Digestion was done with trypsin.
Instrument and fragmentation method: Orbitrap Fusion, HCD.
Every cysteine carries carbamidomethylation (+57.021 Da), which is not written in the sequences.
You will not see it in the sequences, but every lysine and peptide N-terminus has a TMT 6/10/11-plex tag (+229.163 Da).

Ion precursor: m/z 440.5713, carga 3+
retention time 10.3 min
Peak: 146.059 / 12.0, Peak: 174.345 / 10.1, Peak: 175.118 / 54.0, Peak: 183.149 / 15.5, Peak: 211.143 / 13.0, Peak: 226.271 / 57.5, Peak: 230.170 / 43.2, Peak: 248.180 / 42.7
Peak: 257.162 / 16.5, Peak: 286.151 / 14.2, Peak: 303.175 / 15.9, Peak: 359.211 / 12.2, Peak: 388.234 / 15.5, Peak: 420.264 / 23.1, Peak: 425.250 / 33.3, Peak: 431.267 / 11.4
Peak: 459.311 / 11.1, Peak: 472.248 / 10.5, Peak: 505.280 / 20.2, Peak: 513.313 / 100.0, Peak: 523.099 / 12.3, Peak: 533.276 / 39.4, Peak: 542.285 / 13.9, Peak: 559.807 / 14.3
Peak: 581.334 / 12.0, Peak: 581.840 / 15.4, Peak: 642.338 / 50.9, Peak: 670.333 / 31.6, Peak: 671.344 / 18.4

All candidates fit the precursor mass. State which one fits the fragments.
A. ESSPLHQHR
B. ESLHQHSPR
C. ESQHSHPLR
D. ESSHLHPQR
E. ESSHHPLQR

Answer: E, ESSHHPLQR.

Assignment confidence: almost certain, 98%
Annotation:
175.118: y1
303.175: y2
513.313: y4
257.162: y4^2
359.211: b1
533.276: b3
670.333: b4
286.151: y2-17
472.248: y8-18^2
505.280: a3
642.338: a4
183.149: internal PL-28
211.143: internal PL
230.170: whole tag